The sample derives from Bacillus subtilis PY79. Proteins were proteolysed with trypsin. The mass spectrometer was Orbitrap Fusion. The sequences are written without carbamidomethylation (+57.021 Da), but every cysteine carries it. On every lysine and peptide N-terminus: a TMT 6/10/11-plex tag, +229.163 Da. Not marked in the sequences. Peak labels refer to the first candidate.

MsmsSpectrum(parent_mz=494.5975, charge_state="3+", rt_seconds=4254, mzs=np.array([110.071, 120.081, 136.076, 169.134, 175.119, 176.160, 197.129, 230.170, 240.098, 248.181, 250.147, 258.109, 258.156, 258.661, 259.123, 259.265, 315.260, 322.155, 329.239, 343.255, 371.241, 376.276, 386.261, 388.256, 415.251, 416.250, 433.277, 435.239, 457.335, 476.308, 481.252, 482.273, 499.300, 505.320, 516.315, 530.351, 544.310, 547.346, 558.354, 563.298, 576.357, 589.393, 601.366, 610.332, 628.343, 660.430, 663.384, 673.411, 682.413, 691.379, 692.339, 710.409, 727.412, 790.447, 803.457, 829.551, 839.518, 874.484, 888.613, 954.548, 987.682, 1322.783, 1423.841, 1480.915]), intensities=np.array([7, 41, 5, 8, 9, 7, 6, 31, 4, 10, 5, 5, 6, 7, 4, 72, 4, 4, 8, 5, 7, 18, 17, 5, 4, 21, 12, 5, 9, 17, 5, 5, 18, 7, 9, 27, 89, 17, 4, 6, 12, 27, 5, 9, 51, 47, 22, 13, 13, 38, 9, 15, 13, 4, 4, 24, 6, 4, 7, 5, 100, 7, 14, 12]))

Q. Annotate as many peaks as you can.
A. [(175.119, "y1"), (322.155, "y2"), (435.239, "y3"), (563.298, "y4"), (692.339, "y5"), (416.250, "b1"), (544.310, "b2"), (691.379, "b3"), (790.447, "b4"), (258.156, "y2-CH4SO"), (371.241, "y3-CH4SO"), (499.300, "y4-CH4SO"), (628.343, "y5-CH4SO"), (727.412, "y6-CH4SO"), (874.484, "y7-CH4SO"), (388.256, "a1"), (516.315, "a2"), (663.384, "a3"), (120.081, "imm. F"), (230.170, "tag ion")]

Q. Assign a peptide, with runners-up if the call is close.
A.
1. WQFVEQIM(ox)R - almost certain, 99%
Probably mixed in: LFGYVPAEK (3+), giving y1 376.276, y2 505.320, b3 547.346, y3 576.357, y4 673.411, b4 710.409